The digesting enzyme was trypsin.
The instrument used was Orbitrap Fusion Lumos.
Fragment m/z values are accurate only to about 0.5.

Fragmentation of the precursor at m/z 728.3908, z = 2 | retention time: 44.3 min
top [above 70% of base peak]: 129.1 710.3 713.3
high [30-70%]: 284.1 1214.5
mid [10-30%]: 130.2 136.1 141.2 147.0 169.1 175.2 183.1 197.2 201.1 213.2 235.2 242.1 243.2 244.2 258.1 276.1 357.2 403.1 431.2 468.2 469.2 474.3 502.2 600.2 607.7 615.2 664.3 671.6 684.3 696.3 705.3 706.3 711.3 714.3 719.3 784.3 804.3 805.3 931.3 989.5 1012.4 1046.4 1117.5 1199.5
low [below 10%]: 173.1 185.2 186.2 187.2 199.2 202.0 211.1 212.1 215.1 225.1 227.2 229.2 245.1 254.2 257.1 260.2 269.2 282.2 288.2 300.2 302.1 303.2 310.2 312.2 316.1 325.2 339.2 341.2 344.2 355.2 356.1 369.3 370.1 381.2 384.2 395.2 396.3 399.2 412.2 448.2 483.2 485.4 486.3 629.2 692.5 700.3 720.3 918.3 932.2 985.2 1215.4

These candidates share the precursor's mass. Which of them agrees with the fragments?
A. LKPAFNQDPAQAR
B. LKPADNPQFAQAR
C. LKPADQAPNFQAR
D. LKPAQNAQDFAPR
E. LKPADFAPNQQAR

Option E. The matched b and y ions number 8 for A, 10 for B, 10 for C, 11 for D and 13 for E.

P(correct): 99%
Marked peaks: y1 +R at 175.2, y4 +QQA at 502.2, y6 +PN at 713.3, y7 +A at 784.3, y8 +F at 931.3, y9 +D at 1046.4, y10 +A at 1117.5, y11 +P at 1214.5, b2 +LK at 242.1, b3 +P at 339.2, b2-NH3 at 225.1, y6^2+ or y3-NH3 at 357.2, p-H2O^2+ at 719.3, y6 iso1 at 714.3, y8 iso1 at 932.2, y11 iso1 at 1215.4